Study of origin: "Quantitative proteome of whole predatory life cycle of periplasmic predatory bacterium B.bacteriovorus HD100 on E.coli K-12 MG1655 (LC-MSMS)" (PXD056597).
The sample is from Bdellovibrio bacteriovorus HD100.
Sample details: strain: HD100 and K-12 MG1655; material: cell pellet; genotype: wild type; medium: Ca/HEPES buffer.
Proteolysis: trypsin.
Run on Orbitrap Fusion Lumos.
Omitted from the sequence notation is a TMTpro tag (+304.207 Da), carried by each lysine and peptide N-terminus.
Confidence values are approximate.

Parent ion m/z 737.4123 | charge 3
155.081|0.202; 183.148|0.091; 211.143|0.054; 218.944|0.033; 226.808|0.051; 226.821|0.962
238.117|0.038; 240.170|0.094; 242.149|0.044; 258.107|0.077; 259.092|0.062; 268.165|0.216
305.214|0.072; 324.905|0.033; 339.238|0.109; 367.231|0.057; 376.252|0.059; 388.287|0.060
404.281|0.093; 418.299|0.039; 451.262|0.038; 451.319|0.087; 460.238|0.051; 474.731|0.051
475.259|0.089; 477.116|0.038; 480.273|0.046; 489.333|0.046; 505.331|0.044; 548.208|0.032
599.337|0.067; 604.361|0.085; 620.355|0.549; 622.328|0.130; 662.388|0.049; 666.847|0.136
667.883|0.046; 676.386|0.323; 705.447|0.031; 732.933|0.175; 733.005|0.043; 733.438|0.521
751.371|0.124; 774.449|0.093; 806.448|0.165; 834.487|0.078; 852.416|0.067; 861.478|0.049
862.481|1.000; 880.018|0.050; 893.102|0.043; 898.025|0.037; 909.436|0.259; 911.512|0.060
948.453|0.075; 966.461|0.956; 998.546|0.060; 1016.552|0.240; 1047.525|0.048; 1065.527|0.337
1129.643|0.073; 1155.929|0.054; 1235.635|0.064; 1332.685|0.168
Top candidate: ALDEEGKLM[Oxidation]PLLQE
Confidence: 90%
Chemical formula: C85[13C]14H166N18[15N]4O31S; Calculated mass: 2209.2161 Da; Error: -0.5 ppm; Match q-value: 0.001; Protein's organism: Bdellovibrio bacteriovorus; Neutral mass: 2209.215 Da; Residues the ladder does not order: E4-K7, P10-L11, L12-E14
Peak annotations:
| m/z | ion |
|---|---|
| 676.386 | b7 2+ |
| 732.933 | b8 2+ |
| 806.448 | b9 2+ |
| 604.361 | b3 |
| 258.107 | y2-H2O |
| 305.214 | cleaved tag |
| 599.337 | y5 |
| 259.092 | y2-NH3 |
| 911.512 | b11 2+ |
| 376.252 | b1 |
| 489.333 | b2 |